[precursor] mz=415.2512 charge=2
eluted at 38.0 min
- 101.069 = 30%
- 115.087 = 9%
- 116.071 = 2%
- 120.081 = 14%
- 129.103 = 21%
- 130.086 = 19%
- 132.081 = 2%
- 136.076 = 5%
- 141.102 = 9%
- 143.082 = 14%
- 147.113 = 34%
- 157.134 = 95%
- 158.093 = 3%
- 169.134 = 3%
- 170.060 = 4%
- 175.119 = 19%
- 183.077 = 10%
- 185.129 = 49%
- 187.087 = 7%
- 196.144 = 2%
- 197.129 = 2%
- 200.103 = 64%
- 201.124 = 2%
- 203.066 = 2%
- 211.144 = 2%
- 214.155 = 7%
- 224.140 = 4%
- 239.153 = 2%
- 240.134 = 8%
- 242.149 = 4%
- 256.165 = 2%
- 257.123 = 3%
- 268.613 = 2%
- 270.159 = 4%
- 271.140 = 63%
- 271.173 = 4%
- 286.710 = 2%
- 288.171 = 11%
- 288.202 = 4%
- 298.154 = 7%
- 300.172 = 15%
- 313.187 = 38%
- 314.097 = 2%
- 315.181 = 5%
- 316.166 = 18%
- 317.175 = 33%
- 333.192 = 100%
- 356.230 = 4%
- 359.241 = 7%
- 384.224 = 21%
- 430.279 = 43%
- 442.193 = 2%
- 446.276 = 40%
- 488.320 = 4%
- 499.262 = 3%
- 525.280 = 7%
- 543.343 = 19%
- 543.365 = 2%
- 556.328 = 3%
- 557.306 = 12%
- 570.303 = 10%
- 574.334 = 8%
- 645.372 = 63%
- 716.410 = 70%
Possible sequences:
* LAAQLWK (confident, 99%)
Precursor mass error: +2.5 ppm
Cleavages seen: 6 of 6
Measured neutral mass: 828.488 Da
Ion assignments: 115.087 int(AA-CO) | 129.103 y1-H2O | 130.086 y1-NH3 | 143.082 int(AA) | 147.113 y1 | 157.134 a2 | 185.129 b2 | 200.103 int(AQ) | 214.155 int(QL-CO) | 242.149 int(QL) | 256.165 b3 | 271.140 int(AAQ) | 300.172 int(LW) | 313.187 int(AQL) | 315.181 y2-H2O | 316.166 y2-NH3 | 333.192 y2 | 356.230 a4 | 384.224 b4 | 446.276 y3 | 556.328 y4-H2O | 557.306 y4-NH3 | 574.334 y4 | 645.372 y5 | 716.410 y6

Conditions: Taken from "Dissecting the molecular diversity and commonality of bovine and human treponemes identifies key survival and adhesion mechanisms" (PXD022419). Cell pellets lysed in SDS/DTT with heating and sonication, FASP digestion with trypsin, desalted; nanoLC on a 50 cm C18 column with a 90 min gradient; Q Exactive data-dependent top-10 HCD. Sample details: organism: Treponema pedis; material: cell pellet. Proteolytic enzyme: trypsin. Note that the instrument was Q Exactive.